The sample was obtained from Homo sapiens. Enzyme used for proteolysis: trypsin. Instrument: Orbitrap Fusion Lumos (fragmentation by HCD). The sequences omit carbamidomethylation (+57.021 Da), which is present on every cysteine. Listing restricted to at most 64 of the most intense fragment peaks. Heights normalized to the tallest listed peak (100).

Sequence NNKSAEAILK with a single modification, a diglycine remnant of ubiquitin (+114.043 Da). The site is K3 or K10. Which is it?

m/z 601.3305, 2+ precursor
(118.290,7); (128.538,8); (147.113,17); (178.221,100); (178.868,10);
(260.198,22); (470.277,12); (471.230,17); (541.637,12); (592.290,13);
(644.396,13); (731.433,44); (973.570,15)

K3 accounts for y1 at 147.113, y2 at 260.198 and y7 at 731.433, which K10 cannot do. Site = K3; peptide = NNK[GG]SAEAILK.

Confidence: 0.99
Labelled peaks: y1 = 147.113, y2 = 260.198, b3 = 471.230, y6 = 644.396, y7 = 731.433, y8 = 973.570